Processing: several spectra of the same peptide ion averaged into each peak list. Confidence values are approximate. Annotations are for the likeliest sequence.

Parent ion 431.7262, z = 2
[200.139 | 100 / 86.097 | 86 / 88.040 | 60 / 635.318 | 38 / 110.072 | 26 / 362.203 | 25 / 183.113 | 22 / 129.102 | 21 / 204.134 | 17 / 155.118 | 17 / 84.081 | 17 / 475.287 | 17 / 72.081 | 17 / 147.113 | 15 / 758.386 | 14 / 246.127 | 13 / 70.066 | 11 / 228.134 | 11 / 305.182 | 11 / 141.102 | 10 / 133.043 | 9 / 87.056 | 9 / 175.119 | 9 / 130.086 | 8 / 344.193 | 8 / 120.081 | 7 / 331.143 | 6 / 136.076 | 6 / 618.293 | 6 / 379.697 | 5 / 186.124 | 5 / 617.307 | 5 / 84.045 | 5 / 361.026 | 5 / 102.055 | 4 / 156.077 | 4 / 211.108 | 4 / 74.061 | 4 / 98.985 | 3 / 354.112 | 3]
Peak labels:
147.113	y(1)
204.134	y(2)
305.182	y(3)
362.203	y(4)
475.287	y(5)
635.318	y(6)
228.134	b(2)
129.102	y(1)-H2O
130.086	y(1)-NH3
186.124	y(2)-H2O
344.193	y(4)-H2O
617.307	y(6)-H2O
618.293	y(6)-NH3
211.108	b(2)-NH3
87.056	a(1)
200.139	a(2)
331.143	int C(+57.02)LG
74.061	immonium T
84.081	immonium K-NH3
86.097	immonium L/I
133.043	immonium C(cam)
Ranking: {"NIC(+57.02)LGTGK": 0.99}
PTMs: carbamidomethylation on C3; Share of listed intensity explained: 63%; Bonds covered: 6 of 7; Stretches of unproven order: N1-I2

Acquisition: Organism of origin: Escherichia coli. MS2 fragmentation method: HCD.